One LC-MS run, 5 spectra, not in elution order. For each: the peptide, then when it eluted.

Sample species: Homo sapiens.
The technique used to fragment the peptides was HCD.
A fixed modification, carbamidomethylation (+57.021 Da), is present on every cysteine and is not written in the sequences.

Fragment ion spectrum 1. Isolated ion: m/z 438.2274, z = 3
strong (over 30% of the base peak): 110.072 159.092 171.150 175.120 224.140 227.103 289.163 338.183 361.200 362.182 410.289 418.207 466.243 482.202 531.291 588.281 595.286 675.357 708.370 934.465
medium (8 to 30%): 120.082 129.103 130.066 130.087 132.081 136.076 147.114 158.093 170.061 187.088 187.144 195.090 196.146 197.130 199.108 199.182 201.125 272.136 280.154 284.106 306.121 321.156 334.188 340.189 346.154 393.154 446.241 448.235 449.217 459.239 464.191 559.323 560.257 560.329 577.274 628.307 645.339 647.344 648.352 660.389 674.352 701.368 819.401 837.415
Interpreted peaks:
ion	m/z
y1 +R	175.120
y2 +Y	338.183
y3 +Q	466.243
y4 +E	595.286
y5 +L	708.370
y6 +E	837.415
y7 +P	934.465
y1-17	158.093
y2-17	321.156
y3-18	448.235
y3-17	449.217
y4-18	577.274
y6-18	819.401
b2-18	224.140
b3-18	361.200
b3-17	362.182
b4-17	459.239
b5-17	588.281
b6-17	701.368
int. PE-28	199.108
int. PE	227.103
int. PEL	340.189
H immonium	110.072
Y immonium	136.076
Best match: QLHPELEQYR (99%)
RT: 31.9 min

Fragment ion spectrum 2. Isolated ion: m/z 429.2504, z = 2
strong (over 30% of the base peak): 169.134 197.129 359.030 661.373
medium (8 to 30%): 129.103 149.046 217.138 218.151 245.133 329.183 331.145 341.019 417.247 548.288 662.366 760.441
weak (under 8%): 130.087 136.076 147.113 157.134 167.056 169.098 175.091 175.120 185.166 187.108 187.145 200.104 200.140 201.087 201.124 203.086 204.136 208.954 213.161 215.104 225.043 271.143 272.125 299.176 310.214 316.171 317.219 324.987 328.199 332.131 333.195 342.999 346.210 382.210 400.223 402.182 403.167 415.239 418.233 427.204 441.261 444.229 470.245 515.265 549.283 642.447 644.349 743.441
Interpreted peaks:
ion	m/z
y1 +K	147.113
y2 +A	218.151
y3 +Q	346.210
y4 +A	417.247
y5 +M	548.288
y6 +L	661.373
y7 +V	760.441
b2 +PV	197.129
b3 +L	310.214
y1-18	129.103
y1-17	130.087
y2-18	200.140
y2-17	201.124
y3-18	328.199
y3-17	329.183
y4-17	400.223
y6-17	644.349
a2	169.134
int. MA-28	175.091
int. VL-28	185.166
int. AQ	200.104
int. MA	203.086
int. VL	213.161
int. LM-28	217.138
int. LM	245.133
int. AQA	271.143
int. LMA	316.171
int. MAQ	331.145
int. MAQA	402.182
int. VLMA	415.239
int. LMAQ	444.229
Best match: PVLMAQAK (99%)
RT: 45.4 min

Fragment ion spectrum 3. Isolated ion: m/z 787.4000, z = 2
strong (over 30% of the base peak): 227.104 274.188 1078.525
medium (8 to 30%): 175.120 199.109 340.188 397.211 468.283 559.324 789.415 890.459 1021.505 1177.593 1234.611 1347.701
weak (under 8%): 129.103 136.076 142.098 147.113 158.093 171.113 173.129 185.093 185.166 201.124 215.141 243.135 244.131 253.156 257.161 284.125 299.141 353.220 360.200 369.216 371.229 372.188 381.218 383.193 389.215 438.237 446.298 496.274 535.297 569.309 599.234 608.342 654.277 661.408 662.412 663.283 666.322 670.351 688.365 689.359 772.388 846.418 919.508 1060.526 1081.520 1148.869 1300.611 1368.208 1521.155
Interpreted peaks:
ion	m/z
y1 +R	175.120
y2 +V	274.188
y3 +D	389.215
y5 +GI	559.324
y6 +E	688.365
y7 +T	789.415
y8 +T	890.459
y9 +M	1021.505
y10 +G	1078.525
y11 +V	1177.593
y12 +G	1234.611
y13 +L	1347.701
b2 +PE	227.104
b3 +L	340.188
b4 +G	397.211
b5 +V	496.274
b13	1300.611
y1-17	158.093
y2-17	257.161
y3-17	372.188
y6-18	670.351
y7-17	772.388
a2	199.109
a4	369.216
a5	468.283
int. LG	171.113
int. EL-28	215.141
int. EL	243.135
Best match: PELGVGMTTEGIDVR (99%)
RT: 44.5 min

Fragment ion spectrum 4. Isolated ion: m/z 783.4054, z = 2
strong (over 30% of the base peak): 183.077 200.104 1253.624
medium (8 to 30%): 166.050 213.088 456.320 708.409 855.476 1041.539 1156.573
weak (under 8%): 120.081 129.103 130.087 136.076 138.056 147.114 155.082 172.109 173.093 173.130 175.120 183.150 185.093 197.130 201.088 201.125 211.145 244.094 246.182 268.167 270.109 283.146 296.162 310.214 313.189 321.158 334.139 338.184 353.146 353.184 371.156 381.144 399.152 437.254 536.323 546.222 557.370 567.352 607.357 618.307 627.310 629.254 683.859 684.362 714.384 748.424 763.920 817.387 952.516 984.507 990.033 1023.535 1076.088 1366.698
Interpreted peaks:
ion	m/z
y1 +R	175.120
y2 +Y	338.184
y3 +V	437.254
y4 +V	536.323
y5 +A	607.357
y6 +T	708.409
y7 +F	855.476
y8 +E	984.507
y9 +G	1041.539
y10 +D	1156.573
y11 +P	1253.624
y11^2	627.310
y12 +I	1366.698
y12^2	683.859
b2 +AQ	200.104
b3 +I	313.189
y2-17	321.158
y9-18	1023.535
y11-18^2	618.307
b2-17	183.077
b3-17	296.162
a2	172.109
int. TA-18	155.082
int. TA	173.093
int. IP-28	183.150
int. PD-28	185.093
int. IP	211.145
int. PD	213.088
int. PDG	270.109
int. GEF	334.139
int. PDGE	399.152
int. PDGEF	546.222
F immonium	120.081
Y immonium	136.076
Best match: AQIPDGEFTAVVYR (99%)
RT: 46.1 min

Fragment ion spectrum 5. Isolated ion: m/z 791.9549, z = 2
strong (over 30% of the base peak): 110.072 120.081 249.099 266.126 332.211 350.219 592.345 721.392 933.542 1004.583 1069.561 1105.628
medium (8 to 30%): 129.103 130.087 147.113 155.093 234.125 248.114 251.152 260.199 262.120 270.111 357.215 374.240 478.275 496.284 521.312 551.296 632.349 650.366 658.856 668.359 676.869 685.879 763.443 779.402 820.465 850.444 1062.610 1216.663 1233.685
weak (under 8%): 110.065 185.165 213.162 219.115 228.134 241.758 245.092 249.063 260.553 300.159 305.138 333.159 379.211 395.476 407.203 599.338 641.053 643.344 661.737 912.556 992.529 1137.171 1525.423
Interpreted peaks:
ion	m/z
y1 +K	147.113
y2 +L	260.199
y3 +N	374.240
y4 +F	521.312
y5 +A	592.345
y6 +E	721.392
y7 +V	820.465
y8 +L	933.542
y9 +A	1004.583
y10 +T	1105.628
y11 +Q	1233.685
y12^2 +H	685.879
b2 +VL	213.162
b3 +H	350.219
b4 +Q	478.275
b6 +TA	650.366
b7 +L	763.443
b9^2 +VE	496.284
b10 +A	1062.610
y1-18	129.103
y1-17	130.087
y3-17	357.215
y11-17	1216.663
y12-18^2	676.869
b3-18	332.211
b6-18	632.349
a2	185.165
int. AF	219.115
int. NL	228.134
int. FN-28	234.125
int. LH	251.152
int. FN	262.120
int. HQ	266.126
int. VEA	300.159
int. AFN	333.159
int. LHQ	379.211
H immonium	110.072
F immonium	120.081
Best match: VLHQTALVEAFNLK (99%)
RT: 55.1 min